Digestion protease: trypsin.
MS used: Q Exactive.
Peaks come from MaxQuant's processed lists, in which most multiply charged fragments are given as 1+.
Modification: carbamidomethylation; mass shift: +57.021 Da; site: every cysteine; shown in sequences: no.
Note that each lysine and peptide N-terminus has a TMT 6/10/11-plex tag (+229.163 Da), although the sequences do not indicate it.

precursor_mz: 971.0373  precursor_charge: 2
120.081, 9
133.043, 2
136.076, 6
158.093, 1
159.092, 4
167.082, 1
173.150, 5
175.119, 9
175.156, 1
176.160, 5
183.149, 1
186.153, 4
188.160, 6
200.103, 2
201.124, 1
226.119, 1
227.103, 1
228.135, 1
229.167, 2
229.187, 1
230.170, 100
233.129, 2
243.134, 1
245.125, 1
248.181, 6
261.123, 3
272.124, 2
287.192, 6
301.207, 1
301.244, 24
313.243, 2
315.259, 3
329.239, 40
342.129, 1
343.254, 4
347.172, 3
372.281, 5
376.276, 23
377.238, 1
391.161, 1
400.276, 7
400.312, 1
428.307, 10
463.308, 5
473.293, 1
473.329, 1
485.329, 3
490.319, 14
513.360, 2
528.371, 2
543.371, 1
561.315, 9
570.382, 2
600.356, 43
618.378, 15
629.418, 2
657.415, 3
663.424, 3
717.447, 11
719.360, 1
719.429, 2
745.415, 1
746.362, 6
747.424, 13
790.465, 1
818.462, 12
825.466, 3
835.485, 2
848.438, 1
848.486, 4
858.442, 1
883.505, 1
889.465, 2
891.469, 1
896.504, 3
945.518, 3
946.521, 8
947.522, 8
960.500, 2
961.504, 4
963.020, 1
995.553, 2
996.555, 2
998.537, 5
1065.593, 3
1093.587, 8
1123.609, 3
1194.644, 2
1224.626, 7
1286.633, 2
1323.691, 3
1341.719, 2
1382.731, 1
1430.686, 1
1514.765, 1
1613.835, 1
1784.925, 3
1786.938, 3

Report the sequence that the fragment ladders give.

The precursor at m/z 971.0373 with charge 2+ has a neutral mass of 1940.060 Da.

y ions in order from the C-terminus, measured from water plus a proton (19.018):
y1 376.276: +357.258 = K(+229.16)
y2 490.319: +114.043 = N
y3 618.378: +128.059 = Q
y4 717.447: +99.069 = V
y5 848.486: +131.039 = M
y6 995.553: +147.067 = F
y7 1123.609: +128.056 = Q
y8 1194.644: +71.035 = A
y9 1341.719: +147.075 = F
What is left from the last y ion to MH+: 599.35 = an unassigned stretch

b ions read from the N-terminal end; the starting point is a proton (1.007):
b1 329.239: +328.232 = V with the terminal +229.16
b2 428.307: +99.068 = V
b3 485.329: +57.022 = G
b4 600.356: +115.027 = D
b5 747.424: +147.068 = F
b6 818.462: +71.038 = A
b7 946.521: +128.059 = Q
b8 1093.587: +147.066 = F
b9 1224.626: +131.039 = M
b10 1323.691: +99.065 = V
Final b -> MH+ less water: 599.37 = an unassigned stretch

Answer: the peptide is VVGDFAQFMVQNK, with calculated mass 1940.060 Da.

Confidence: 0.99
Assignments:
tag ion 230.170
b4+ 600.356
b1+ 329.239
a1+ 301.244
y1+ 376.276
y3+ 618.378
y2+ 490.319
b5+ 747.424
b6+ 818.462
y4+ 717.447
b2+ 428.307
imm(F) 120.081
b7+ iso1 947.522
b7+ 946.521
b8+ 1093.587
b9+ 1224.626
y5+ 848.486
a8+ 1065.593
b3+ 485.329
int. FAQ 347.172
b10+ 1323.691
y7+ 1123.609
a5+ 719.429
y6+ iso1 996.555
y6+ 995.553
int. AQ 200.103
y9+ 1341.719
y8+ 1194.644
int. VGD 272.124
a6+ 790.465
int. GDFA 391.161
a2+ 400.312
int. VQ 228.135
y2-NH3+ 473.293